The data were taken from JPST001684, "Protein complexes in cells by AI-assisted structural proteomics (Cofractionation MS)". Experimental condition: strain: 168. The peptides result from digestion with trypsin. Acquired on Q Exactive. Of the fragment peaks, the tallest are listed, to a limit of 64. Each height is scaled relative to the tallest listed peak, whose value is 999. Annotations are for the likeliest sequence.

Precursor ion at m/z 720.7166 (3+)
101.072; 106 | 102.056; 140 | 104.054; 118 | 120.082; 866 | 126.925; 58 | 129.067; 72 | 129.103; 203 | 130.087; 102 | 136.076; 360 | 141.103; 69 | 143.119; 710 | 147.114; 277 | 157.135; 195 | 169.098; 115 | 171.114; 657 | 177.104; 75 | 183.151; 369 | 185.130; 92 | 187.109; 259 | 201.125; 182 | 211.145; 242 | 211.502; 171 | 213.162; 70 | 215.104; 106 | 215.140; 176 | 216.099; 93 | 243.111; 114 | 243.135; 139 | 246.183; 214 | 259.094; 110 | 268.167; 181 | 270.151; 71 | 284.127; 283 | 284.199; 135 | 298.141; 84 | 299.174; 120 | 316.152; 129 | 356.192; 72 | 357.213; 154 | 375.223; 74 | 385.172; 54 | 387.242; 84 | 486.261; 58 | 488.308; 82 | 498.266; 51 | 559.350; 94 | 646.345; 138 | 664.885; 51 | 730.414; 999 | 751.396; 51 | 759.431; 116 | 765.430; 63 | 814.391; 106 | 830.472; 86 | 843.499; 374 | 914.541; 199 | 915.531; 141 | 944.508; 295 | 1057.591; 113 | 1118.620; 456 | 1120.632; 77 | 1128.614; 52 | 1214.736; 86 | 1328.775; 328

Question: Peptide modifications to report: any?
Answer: No, there is none to report.

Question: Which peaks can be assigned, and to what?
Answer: 147.114 = y(1) +K; 246.183 = y(2) +V; 375.223 = y(3) +E; 488.308 = y(4) +L; 559.350 = y(5) +A; 730.414 = y(7) +GN; 843.499 = y(8) +I; 914.541 = y(9) +A; 1118.620 = y(11) +GF; 1328.775 = y(13) +PL; 664.885 = y(13) 2+; 171.114 = b(2) +AV; 284.199 = b(3) +I; 486.261 = b(5) +SD; 129.103 = y(1)-H2O; 130.087 = y(1)-NH3; 357.213 = y(3)-H2O; 814.391 = b(8)-H2O; 143.119 = a(2); 157.135 = AI-CO internal; 183.151 = PL-CO internal; 185.130 = AI internal; 201.125 = IS internal; 211.145 = PL internal; 213.162 = VI internal; 215.140 = LE-CO internal; 216.099 = SQ internal; 243.111 = GNA internal; 243.135 = LE internal; 268.167 = PLG internal; 298.141 = ISD-H2O internal; 299.174 = NAL internal; 316.152 = ISD internal; 101.072 = imm Q; 102.056 = imm E; 104.054 = imm M; 120.082 = imm F

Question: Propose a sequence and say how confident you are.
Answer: AVISDMSQPLGFAIGNALEVK
Certainty: very high

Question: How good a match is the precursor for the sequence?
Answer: A theoretical m/z of 720.7172 puts the error at -0.8 ppm.

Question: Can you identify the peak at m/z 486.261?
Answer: At m/z 486.261 the ion is b(5), which denotes the first 5 residues (AVISD), charge 1+.

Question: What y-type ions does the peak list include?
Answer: y1, y2, y3, y4, y5, y7, y8, y9, y11 and y13.

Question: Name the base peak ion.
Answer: m/z 730.414: y(7), the last 7 residues (GNALEVK), charge 1+.